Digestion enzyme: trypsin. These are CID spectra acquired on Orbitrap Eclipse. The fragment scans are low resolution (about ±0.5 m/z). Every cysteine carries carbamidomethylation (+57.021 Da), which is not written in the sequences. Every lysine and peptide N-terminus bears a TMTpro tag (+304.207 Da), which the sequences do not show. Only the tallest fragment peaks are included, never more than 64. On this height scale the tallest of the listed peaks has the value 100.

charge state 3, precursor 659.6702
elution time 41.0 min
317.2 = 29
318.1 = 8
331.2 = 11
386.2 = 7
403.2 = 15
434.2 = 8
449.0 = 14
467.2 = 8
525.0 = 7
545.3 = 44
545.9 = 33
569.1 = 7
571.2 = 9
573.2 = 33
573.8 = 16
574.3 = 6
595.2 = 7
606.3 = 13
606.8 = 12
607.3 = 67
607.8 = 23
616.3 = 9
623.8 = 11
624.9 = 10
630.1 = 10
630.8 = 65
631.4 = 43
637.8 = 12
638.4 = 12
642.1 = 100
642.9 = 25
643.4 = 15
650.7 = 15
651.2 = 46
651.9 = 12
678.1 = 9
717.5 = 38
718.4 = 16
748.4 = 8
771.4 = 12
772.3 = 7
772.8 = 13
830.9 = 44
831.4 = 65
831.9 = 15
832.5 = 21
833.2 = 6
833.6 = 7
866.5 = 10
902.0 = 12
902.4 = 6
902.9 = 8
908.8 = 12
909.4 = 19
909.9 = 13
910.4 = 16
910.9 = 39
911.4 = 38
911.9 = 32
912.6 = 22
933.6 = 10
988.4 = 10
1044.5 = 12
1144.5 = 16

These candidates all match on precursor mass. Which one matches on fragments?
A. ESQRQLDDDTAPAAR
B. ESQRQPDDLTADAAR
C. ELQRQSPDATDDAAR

B. Looking at matched b and y ions, we get 11 for A, 14 for B and 10 for C.

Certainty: near certain
Labelled peaks: 317.2 y3, 717.5 y7, 1044.5 y10, 434.2 b1, 403.2 b4(2+), 933.6 b5, 467.2 b5(2+), 573.2 b7(2+), 630.8 b8(2+), 831.4 b12(2+), 866.5 b13(2+), 902.0 b14(2+), 718.4 y7 13C